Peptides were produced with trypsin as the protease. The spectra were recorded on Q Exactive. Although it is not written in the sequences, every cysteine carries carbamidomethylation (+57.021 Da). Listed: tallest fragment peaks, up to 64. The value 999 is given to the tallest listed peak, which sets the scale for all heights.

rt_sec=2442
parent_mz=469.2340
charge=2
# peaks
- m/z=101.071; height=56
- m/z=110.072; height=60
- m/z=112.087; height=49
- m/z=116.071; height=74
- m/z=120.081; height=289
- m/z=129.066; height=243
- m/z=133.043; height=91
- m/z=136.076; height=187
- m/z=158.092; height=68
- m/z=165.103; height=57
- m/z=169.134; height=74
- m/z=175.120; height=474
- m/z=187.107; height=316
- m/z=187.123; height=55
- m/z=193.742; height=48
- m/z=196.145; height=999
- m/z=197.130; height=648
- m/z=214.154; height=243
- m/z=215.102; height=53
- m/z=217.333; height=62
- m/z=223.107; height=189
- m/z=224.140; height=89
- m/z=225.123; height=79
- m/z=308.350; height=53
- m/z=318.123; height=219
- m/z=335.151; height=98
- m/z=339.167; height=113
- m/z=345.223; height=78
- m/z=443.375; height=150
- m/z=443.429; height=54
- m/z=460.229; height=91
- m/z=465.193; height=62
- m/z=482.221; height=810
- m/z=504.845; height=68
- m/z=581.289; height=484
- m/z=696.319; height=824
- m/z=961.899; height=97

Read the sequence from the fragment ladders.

The precursor m/z of 469.2340 at charge 2+ translates to a neutral mass of 936.453 Da.

y ions, from the C-terminus, starting at water plus a proton (19.018):
y1 175.120: +156.102 = R
y2 335.151: +160.031 = C(+57.02)
y3 482.221: +147.070 = F
y4 581.289: +99.068 = V
y5 696.319: +115.030 = D
Going from the last y ion to the whole peptide (MH+): 241.14 = possibly L/I + Q (order not shown)

What the steps support is <gap 241.14>DVFCR; they leave the rest open.

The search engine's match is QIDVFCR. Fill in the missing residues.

241.14 = QI (calculated 241.143)
The whole peptide comes to 936.449 Da, against 936.453 measured.

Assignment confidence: 99%
Assignments: 101.071: a1, 112.087: Imm-R-NH3, 120.081: Imm-F, 133.043: Imm-C(cam), 158.092: y1-NH3, 175.120: y1, 187.107: int. DV-CO, 214.154: a2, 215.102: int. DV, 224.140: b2-H2O, 225.123: b2-NH3, 318.123: y2-NH3, 335.151: y2, 339.167: b3-H2O, 460.229: precursor-H2O 2+, 465.193: y3-NH3, 482.221: y3, 581.289: y4, 696.319: y5